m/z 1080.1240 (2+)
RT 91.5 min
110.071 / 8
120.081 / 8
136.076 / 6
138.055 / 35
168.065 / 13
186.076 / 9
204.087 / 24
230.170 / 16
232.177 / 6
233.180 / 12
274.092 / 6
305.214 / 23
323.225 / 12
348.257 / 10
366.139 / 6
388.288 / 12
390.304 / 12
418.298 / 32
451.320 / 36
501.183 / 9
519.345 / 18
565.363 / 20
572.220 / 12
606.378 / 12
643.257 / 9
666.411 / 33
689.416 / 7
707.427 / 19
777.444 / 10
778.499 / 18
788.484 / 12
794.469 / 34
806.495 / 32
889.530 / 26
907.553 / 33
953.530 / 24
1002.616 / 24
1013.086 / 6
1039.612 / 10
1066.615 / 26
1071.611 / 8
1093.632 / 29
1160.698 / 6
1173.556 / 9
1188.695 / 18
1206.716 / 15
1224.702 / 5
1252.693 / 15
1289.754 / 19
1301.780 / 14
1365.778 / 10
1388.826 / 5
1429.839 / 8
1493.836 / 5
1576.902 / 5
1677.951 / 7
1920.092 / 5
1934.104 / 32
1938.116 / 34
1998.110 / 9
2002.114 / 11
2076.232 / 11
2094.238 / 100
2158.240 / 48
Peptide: (+304.21)-LTSTVM(+15.99)LWLQTNK(+304.21)
Match probability: 99%
Monoisotopic mass: 2158.2317 Da
Error: +0.8 ppm
Explained intensity: 56%
Backbone bonds with an ion: 12 of 12
Source protein: F-actin-capping protein subunit beta (Capzb, Q5XI32)
Protein positions: 169-181
Species: Rattus norvegicus
Residues the ladder does not order: none
Fragment ions: {"305.214": "cleaved tag", "390.304": "a1", "418.298": "b1", "451.320": "y1", "519.345": "b2", "565.363": "y2", "606.378": "b3", "666.411": "y3", "689.416": "b4-H2O", "707.427": "b4", "777.444": "y10^2", "778.499": "a5", "788.484": "b5-H2O", "794.469": "y4", "806.495": "b5", "889.530": "b6-CH4SO", "907.553": "y5", "953.530": "b6", "1002.616": "b7-CH4SO", "1066.615": "b7", "1071.611": "parent-NH3^2", "1093.632": "y6", "1188.695": "y7-H2O", "1206.716": "y7", "1224.702": "a8", "1252.693": "b8", "1289.754": "y8-CH4SO", "1301.780": "b9-CH4SO", "1365.778": "b9", "1388.826": "y9-CH4SO", "1429.839": "b10-CH4SO", "1493.836": "b10", "1576.902": "y11-CH4SO", "1677.951": "y12-CH4SO"}

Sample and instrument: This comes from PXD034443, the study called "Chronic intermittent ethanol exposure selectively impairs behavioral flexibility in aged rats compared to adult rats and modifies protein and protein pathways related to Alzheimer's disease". The specimen is from Rattus norvegicus. The sample: material: hippocampus; time: aged (70 weeks old at start); tmt mix: ethanol gavage and water gavage rats; fraction: 2. The protein sample was treated with trypsin for digestion. The peptides were measured on Q Exactive HF.